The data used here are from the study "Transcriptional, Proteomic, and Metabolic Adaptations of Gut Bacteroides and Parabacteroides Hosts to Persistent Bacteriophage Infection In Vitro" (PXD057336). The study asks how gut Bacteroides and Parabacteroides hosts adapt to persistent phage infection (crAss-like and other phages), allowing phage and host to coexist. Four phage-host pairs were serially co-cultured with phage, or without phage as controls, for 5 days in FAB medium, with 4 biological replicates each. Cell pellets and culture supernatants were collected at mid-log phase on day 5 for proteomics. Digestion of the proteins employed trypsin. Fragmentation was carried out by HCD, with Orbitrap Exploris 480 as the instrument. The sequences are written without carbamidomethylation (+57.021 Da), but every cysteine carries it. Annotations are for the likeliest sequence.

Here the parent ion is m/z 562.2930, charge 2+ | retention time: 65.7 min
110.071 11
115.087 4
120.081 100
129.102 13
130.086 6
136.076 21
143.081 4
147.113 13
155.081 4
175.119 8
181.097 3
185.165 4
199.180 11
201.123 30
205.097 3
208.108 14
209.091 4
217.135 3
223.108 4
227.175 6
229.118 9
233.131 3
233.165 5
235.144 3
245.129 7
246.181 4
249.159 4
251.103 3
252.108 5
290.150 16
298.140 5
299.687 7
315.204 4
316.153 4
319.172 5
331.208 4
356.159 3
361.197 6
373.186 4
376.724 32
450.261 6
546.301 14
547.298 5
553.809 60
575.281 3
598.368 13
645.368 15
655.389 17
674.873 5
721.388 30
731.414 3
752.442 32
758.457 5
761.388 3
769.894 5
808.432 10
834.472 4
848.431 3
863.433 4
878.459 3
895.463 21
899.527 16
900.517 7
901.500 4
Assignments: 136.076 immonium Y | 175.119 y1 | 201.123 a2 | 229.118 b2 | 298.140 b3-H2O | 316.153 b3 | 319.172 y3 | 546.301 y5 | 645.368 y6 | 808.432 y7 | 895.463 y8
Leading candidate: DLSYVNISGR [99%]
Chemical formula: C48H78N14O17 | Mass error: +4.0 ppm | Share of listed intensity explained: 21% | Bonds covered: 6 of 9 | Precursor neutral mass: 1122.571 Da | Order not fixed by the main ion series: D1-L2, N6-I7, S8-G9
Further peaks fit a co-eluting peptide: QPFPGPGLGVR/2 at m/z 562.81, with 331.208 y3 | 373.186 b3 | 598.368 y6 | 655.389 y7 | 752.442 y8